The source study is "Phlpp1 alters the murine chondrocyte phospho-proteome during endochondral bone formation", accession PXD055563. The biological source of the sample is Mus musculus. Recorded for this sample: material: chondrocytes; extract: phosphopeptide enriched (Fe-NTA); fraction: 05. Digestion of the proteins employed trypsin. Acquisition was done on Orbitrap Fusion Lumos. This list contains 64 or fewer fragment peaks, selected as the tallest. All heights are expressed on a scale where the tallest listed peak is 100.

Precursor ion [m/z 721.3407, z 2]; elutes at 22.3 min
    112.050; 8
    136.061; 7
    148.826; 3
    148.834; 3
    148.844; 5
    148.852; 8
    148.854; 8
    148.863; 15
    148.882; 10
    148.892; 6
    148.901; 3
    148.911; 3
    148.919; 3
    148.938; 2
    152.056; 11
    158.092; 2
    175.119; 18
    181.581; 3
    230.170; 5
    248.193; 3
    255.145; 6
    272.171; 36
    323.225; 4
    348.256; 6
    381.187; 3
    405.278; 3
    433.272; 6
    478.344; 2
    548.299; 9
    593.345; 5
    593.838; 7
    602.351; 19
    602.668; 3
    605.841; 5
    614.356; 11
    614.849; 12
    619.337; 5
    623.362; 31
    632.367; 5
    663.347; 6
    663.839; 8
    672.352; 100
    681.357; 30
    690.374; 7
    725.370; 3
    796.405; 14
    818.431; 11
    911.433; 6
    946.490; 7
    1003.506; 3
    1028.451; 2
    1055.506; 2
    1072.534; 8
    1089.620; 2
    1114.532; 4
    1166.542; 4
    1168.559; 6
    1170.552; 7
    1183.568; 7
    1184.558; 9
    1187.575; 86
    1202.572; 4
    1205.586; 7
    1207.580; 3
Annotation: y_1 175.119 | y_2 272.171 | b_1 433.272 | b_2 548.299 | b_3 619.337 | b_4 690.374 | b_5 818.431 | b_6 946.490 | b_7 1003.506 | y_1-NH3 158.092 | y_2-NH3 255.145 | y_7-H3PO4 725.370 | y_8-H3PO4 796.405 | y_9-H3PO4 911.433 | b_8-H3PO4 1072.534 | a_1 405.278 | precursor-H3PO4²⁺ 672.352
Assignment: [+304.2071]-QDAAQQGS[+79.9663]PR
Match probability: 99%
Modifications: a TMTpro tag on the N-terminus and phosphorylation on S8; Calculated mass: 1440.6683 Da; Precursor mass error: -1.0 ppm; Share of listed intensity explained: 38%; Backbone bonds with an ion: 9 of 9; From protein: Treslin (Ticrr, Q8BQ33); Position in protein: 1524-1533; Taxon: Mus musculus; Measured neutral mass: 1440.667 Da; Order not shown by the fragments: none